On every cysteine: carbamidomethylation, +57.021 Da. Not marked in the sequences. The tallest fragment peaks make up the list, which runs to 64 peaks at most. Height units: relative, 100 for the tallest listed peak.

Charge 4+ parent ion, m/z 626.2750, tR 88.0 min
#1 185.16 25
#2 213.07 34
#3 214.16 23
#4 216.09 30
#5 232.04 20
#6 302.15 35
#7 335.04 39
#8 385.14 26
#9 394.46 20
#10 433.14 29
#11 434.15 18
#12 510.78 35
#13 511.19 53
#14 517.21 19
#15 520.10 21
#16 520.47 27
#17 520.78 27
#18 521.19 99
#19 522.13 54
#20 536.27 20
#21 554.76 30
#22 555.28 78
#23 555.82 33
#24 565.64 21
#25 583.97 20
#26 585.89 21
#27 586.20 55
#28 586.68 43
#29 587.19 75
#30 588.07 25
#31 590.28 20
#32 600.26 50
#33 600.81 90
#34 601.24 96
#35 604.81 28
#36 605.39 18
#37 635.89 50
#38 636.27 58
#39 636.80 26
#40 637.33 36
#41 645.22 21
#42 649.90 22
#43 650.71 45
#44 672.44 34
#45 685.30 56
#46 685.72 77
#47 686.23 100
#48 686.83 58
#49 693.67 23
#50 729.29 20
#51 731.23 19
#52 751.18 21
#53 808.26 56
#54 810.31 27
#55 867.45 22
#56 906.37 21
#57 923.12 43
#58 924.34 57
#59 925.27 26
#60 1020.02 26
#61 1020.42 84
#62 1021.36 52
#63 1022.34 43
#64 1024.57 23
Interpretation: ERFPSLHGDCVALPN(deam)GDDGECR 98%
Theoretical neutral mass: 2501.0700 Da | Precursor mass error: +0.4 ppm | Backbone bonds with an ion: 14 of 21 | Organism: Mus musculus | Precursor neutral mass: 2501.071 Da | Order not fixed by the main ion series: E1-F3, P4-H7, C10-V11, C21-R22
Peak identities:
| m/z | ion |
|---|---|
| 521.19 | y4 |
| 1020.42 | y9 |
| 685.72 | b12²⁺ |
| 636.27 | y5 |
| 924.34 | b8 |
| 808.26 | y7 |
| 1021.36 | y9 M+1 |
| 600.26 | b10²⁺ or b5-NH3 |
| 923.12 | y8 |
| 335.04 | y2 |
| 510.78 | y9²⁺ |
| 433.14 | b3 |
| 520.47 | b9²⁺ |
| 925.27 | b8 M+1 |
| 1020.02 | b19²⁺ |
| 867.45 | b7 |
| 649.90 | b11²⁺ |
| 565.64 | b15³⁺ |
| 906.37 | b8-H2O or y8-NH3 |
| 751.18 | y6 |

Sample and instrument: In terms of species, the sample is from Mus musculus. Proteolysis was carried out with trypsin. MS2 resolution: low (0.5 m/z tolerance).